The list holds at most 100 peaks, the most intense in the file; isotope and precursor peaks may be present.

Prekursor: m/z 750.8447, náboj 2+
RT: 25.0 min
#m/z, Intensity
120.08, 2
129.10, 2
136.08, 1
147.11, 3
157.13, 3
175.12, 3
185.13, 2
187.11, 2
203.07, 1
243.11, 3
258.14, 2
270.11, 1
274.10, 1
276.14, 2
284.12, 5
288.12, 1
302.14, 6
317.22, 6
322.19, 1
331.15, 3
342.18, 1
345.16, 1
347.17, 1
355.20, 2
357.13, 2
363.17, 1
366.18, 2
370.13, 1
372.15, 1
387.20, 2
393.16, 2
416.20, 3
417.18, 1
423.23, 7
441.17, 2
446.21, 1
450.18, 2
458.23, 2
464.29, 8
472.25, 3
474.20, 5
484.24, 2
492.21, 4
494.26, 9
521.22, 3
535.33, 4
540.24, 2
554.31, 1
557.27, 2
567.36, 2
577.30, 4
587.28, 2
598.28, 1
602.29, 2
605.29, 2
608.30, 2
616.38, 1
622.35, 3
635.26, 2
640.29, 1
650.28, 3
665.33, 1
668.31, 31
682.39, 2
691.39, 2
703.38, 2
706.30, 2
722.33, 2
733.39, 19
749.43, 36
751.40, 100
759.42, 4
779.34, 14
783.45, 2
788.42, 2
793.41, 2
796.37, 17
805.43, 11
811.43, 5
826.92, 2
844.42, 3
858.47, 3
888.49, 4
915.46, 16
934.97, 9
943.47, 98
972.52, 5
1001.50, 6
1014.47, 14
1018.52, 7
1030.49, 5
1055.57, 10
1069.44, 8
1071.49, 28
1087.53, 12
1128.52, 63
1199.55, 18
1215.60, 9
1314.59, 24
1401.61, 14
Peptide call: VSDAGGAFQC[Propionamide]AFEK [90%]
Mods: propionamide on C10 | Chemical formula: C65H97N17O22S | Share of listed intensity explained: 32% | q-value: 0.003 | Protein: Alpha-glucan water dikinase-like N-terminal Ig-like domain-containing protein (PPAR00522_LOCUS14156, A0A7S0V7M8) | Observed mass: 1499.675 Da | Stretches of unproven order: A7-F8, F12-E13
Fragment matches: 120.08 = imm(F) | 129.10 = y1-H2O | 147.11 = y1 | 187.11 = b2 | 203.07 = internal-SD | 258.14 = y2-H2O | 276.14 = internal-FQ | 284.12 = b3-H2O | 302.14 = b3 | 347.17 = internal-AFQ | 393.16 = internal-C[Propionamide]AF | 423.23 = y3 | 450.18 = internal-FQC[Propionamide] | 494.26 = y4 | 521.22 = internal-AFQC[Propionamide] | 540.24 = b7-H2O | 668.31 = y5 | 779.34 = y6-NH3 | 796.37 = y6 | 1014.47 = y8 | 1071.49 = y9 | 1128.52 = y10 | 1199.55 = y11 | 1401.61 = y13

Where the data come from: The specimen is from Polytomella sp. SAG 198.80. The study asks which metabolic pathways let the non-photosynthetic green alga Polytomella sp. assimilate butyrate, a volatile fatty acid found in dark fermentation effluents. Cells were grown on acetate or butyrate at 1 gC/L, sampled in exponential phase and compared by label-free quantitative proteomics, with three biological replicates per carbon source. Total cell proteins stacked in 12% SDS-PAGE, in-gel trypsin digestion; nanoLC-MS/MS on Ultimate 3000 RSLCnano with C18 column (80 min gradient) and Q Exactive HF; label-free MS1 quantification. The peptides result from digestion with trypsin. Analysis was carried out on Q Exactive HF.